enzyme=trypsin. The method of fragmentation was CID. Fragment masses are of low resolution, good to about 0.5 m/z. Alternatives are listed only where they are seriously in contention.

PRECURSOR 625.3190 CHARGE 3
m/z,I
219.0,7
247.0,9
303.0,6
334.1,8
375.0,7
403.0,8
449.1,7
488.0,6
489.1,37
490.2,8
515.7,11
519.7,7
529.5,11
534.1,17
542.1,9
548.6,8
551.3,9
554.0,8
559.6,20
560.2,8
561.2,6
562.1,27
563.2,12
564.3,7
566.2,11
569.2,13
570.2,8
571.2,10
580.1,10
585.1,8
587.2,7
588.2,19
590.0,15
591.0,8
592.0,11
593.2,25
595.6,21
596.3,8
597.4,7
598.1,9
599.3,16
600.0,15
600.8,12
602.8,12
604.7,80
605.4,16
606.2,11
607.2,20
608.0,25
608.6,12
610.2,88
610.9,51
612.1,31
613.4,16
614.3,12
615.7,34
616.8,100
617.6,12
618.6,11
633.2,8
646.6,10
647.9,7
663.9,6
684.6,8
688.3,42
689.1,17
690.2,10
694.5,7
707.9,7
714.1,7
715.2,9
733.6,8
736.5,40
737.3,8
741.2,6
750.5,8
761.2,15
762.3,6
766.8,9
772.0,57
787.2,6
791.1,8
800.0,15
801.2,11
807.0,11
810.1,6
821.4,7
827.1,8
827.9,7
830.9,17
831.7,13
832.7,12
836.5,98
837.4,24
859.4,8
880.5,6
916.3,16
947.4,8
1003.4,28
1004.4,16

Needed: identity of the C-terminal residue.
Arginine, written R.

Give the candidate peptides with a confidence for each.
1. TTEAGGGHPSGIYSAIISR (prob. 0.90)

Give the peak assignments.
y17^2+ (836.5) | y16^2+ (772.0) | y15^2+ (736.5) | y10^2+ (534.1) | b17^2+ (807.0) | b16^2+ (750.5) | y14^2+ (707.9)